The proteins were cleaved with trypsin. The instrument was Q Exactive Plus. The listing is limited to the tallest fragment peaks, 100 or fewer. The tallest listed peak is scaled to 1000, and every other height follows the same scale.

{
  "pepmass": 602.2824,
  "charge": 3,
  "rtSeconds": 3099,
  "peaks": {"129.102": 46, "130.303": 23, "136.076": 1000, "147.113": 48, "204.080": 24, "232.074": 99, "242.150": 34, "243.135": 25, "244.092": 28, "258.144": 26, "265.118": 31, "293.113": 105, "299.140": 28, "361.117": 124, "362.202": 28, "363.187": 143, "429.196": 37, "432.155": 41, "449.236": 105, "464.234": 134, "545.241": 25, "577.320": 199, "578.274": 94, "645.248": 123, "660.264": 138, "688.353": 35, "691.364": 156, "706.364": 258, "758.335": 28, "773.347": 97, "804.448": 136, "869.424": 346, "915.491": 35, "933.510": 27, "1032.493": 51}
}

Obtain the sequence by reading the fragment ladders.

With a charge of 3+, the precursor at m/z 602.2824 amounts to 1803.825 Da as a neutral molecule.

The y-ion series, read from the C-terminus, with a start of 19.018 (water plus a proton):
y1 147.113: +128.095 = K
y3 363.187: +216.074 = a gap, perhaps D + T, or E + S
y4 464.234: +101.047 = T
y5 577.320: +113.086 = L/I
y6 706.364: +129.044 = E
y7 869.424: +163.060 = Y
y8 1032.493: +163.069 = Y
Step from the final y ion to the whole peptide (MH+): 772.34 = an unread stretch

b series read N-terminus first; origin at a proton (1.007):
b2 232.074: +231.067 = a gap, perhaps A + C(+57.02)
b3 361.117: +129.043 = E
b4 432.155: +71.038 = A
b5 545.241: +113.086 = L/I
b6 660.264: +115.023 = D
b7 773.347: +113.083 = L/I

Sequence with mass gaps: [gap 231.067]EALDLYYELT[gap 216.074]K. Leu and Ile weigh the same, so both are written L.

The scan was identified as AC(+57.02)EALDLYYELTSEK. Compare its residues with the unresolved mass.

- AC(+57.02): calculated 231.068, observed 231.067
- SE: calculated 216.075, observed 216.074
Its calculated mass is 1803.824 Da, and the precursor gives 1803.825.

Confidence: 99%
Identified fragments: {"147.113": "y1", "363.187": "y3", "464.234": "y4", "577.320": "y5", "706.364": "y6", "869.424": "y7", "1032.493": "y8", "232.074": "b2", "361.117": "b3", "432.155": "b4", "545.241": "b5", "660.264": "b6", "773.347": "b7", "129.102": "y1-H2O", "258.144": "y2-H2O", "688.353": "y6-H2O", "204.080": "a2", "243.135": "int. EL", "265.118": "int. YE-CO", "293.113": "int. YE", "429.196": "int. EALD", "136.076": "Y immonium"}